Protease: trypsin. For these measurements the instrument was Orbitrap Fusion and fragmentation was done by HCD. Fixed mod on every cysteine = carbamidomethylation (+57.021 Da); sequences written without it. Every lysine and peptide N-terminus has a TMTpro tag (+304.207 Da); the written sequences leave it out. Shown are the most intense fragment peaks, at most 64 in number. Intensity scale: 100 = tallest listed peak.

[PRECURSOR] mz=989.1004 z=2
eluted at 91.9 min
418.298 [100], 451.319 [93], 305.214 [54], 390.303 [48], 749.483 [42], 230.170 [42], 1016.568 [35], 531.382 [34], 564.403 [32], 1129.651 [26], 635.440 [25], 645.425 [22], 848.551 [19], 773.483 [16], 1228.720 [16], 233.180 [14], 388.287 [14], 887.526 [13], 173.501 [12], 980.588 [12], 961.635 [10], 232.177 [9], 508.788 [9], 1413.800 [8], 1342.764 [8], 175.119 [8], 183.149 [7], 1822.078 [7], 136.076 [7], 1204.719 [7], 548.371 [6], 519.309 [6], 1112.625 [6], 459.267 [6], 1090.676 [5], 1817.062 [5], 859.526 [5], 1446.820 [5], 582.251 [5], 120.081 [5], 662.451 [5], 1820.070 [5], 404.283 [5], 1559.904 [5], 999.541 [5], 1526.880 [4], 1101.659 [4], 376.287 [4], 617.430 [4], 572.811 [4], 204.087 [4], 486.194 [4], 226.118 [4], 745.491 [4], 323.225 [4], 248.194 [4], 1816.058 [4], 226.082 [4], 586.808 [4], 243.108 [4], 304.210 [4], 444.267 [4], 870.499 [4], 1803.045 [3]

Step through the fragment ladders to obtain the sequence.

The 2+ precursor ion, m/z 989.1004, has neutral mass 1976.186 Da.

y series (read from the C-terminus; start 19.018, water plus a proton):
y1 451.319: +432.301 = K(+304.21)
y2 564.403: +113.084 = L/I
y3 635.440: +71.037 = A
y4 749.483: +114.043 = N
y5 848.551: +99.068 = V
y6 961.635: +113.084 = L/I
y7 1090.676: +129.041 = E
y8 1204.719: +114.043 = N
y10 1446.820: +242.101 = possibly N + Q (order not shown)
y11 1559.904: +113.084 = L/I
Taking the last y ion from MH+ leaves 417.29 = L/I with the terminal +304.21

b series | from N-terminus | start H+ (1.007):
b1 418.298: +417.291 = L/I with the terminal +304.21
b2 531.382: +113.084 = L/I
b3 645.425: +114.043 = N
b4 773.483: +128.058 = Q
b5 887.526: +114.043 = N
b6 1016.568: +129.042 = E
b7 1129.651: +113.083 = L/I
b8 1228.720: +99.069 = V
b9 1342.764: +114.044 = N
b10 1413.800: +71.036 = A
b11 1526.880: +113.080 = L/I
Spacing between the final b ion and MH+ minus water: 432.30 = K(+304.21)

The match is ILNQNELVNALK (calculated mass 1976.192 Da). The mass differences alone cannot distinguish L from I.

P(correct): 99%
What each peak is: 243.108 (int NQ) | 305.214 (tag ion) | 390.303 (a1) | 418.298 (b1) | 451.319 (y1) | 486.194 (int NQNE) | 531.382 (b2) | 564.403 (y2) | 617.430 (a3) | 635.440 (y3) | 645.425 (b3) | 745.491 (a4) | 749.483 (y4) | 773.483 (b4) | 848.551 (y5) | 859.526 (a5) | 870.499 (b5-NH3) | 887.526 (b5) | 961.635 (y6) | 980.588 (prec-NH3²⁺) | 999.541 (b6-NH3) | 1016.568 (b6) | 1090.676 (y7) | 1101.659 (a7) | 1112.625 (b7-NH3) | 1129.651 (b7) | 1204.719 (y8) | 1228.720 (b8) | 1342.764 (b9) | 1413.800 (b10) | 1446.820 (y10) | 1526.880 (b11) | 1559.904 (y11)